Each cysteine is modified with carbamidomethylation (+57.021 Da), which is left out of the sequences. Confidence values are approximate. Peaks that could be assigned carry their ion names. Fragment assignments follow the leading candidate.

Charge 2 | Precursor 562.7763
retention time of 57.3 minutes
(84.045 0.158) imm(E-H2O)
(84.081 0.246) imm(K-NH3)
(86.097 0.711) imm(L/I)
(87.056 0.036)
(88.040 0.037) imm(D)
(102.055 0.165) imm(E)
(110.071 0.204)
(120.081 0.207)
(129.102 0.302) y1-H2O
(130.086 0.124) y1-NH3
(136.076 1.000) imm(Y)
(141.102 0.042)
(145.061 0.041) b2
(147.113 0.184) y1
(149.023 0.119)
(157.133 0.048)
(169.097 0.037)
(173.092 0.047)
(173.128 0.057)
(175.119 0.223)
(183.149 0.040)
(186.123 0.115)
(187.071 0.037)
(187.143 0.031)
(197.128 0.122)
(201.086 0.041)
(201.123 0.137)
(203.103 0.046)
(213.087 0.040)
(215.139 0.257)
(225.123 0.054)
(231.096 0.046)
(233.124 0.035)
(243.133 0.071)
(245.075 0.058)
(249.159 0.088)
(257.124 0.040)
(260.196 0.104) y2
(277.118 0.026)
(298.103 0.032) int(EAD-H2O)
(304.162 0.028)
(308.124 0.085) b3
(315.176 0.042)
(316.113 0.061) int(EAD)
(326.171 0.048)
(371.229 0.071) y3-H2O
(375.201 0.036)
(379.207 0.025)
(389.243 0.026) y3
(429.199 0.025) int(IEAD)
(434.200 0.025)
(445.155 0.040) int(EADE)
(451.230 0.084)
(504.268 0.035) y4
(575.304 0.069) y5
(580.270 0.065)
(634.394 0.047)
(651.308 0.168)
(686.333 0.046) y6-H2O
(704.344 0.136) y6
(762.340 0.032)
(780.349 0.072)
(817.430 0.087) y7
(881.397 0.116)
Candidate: SGYIEADELK
Confidence in the match: 0.99
Modified residues: none; Chemical formula: C49H77N11O19; Precursor mass error: -1.5 ppm; Intensity explained: 55%; Bond coverage: 8 of 9; From protein: Calbindin-32, putative (A0A3Q0KMU9); Residues: 138-147; Protein's organism: Schistosoma mansoni
Probably co-isolated: ELTEAEFER (2+, m/z 562.27): y1 175.119, b2 243.133, y2 304.162, y3 451.230, y4 580.270, y5 651.308, y6 780.349, y7 881.397

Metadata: This sample is of Schistosoma mansoni origin. Experimental condition: material: male head; time: adult, 45 days after mouse infection; sex: male. Protease for the digest: trypsin.